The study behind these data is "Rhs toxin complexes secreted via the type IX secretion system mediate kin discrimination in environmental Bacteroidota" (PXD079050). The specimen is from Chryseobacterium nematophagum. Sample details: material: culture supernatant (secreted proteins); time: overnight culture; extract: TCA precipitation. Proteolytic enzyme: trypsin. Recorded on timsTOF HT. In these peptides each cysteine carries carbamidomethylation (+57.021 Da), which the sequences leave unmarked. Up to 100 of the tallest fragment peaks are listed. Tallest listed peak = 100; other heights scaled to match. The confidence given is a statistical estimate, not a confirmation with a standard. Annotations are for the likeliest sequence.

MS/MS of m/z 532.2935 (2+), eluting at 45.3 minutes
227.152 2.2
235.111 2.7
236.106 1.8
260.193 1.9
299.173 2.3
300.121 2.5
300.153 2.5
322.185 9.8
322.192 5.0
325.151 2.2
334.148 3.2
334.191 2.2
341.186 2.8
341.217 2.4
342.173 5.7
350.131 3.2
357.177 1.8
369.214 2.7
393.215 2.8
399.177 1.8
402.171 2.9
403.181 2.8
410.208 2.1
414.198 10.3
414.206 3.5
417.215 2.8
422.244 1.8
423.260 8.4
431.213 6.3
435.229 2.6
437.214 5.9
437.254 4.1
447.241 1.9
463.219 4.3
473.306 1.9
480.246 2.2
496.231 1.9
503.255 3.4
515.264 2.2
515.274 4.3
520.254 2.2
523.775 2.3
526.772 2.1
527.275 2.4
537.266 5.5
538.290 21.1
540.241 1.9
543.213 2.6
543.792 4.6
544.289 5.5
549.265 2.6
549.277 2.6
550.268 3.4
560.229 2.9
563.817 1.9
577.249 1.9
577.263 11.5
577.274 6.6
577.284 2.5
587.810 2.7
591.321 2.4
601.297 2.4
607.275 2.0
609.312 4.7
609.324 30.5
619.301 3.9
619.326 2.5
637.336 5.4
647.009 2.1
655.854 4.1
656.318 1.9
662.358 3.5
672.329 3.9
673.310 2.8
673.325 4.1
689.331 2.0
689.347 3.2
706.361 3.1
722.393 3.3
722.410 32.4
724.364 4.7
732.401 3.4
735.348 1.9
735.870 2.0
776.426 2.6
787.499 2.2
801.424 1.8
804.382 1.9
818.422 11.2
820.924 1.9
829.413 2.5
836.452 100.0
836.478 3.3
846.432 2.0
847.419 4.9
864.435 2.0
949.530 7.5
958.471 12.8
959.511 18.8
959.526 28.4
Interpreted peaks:
ion	m/z
y_2	260.193
int. NLA	299.173
int. LAD	300.153
b_3-NH3	325.151
int. INL	341.217
b_3	342.173
y_7-NH3++	410.208
int. NLAD	414.198
y_3	423.260
b_4-H2O	437.254
int. LADY	463.219
parent-NH3++	523.775
y_4	538.290
y_5-H2O	591.321
y_5	609.324
y_6	722.410
b_7	804.382
y_7	836.452
y_8	949.530
Interpretation: NINLADYLK
Certainty: 99%
Modified residues: none
Molecular formula: C48H78N12O15
Calculated monoisotopic mass: 1062.5710 Da
Mass error: +1.4 ppm
Explained intensity: 43%
Backbone bonds with an ion: 7 of 8
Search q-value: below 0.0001
Neutral mass: 1062.572 Da
Stretches of unproven order: L8-K9